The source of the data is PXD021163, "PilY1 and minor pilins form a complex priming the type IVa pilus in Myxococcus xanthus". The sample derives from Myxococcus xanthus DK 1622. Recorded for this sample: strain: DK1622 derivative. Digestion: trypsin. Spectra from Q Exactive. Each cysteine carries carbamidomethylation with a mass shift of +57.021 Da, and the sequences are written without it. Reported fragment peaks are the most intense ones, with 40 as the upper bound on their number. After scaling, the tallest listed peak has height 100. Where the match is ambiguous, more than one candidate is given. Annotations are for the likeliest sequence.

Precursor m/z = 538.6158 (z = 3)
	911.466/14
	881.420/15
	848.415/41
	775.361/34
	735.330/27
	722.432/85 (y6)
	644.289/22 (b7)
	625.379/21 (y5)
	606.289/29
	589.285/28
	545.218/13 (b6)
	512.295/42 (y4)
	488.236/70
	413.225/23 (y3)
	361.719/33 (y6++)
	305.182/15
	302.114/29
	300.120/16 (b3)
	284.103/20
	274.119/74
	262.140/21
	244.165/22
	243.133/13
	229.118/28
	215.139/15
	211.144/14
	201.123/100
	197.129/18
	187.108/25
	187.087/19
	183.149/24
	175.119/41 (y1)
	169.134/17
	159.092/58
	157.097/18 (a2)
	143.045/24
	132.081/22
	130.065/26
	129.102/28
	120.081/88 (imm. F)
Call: SPDSSAVFTPLVTHR - near certain, 99%
Elemental formula: C71H112N20O23 | Calculated monoisotopic mass: 1612.8209 Da | Bonds covered: 8 of 14 | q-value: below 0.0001 | Protein match: von Willebrand factor type A domain protein (MXAN_0776, Q1DE81) | Species: Myxococcus xanthus | Precursor neutral mass: 1612.826 Da | Stretches of unproven order: S1-D3, S4-A6, F8-T9, T13-H14
Another precursor seems to contribute: DIIEWDTGK (2+, m/z 538.77): 229.118 [b2], 305.182 [y3], 606.289 [y5], 735.330 [y6], 848.415 [y7]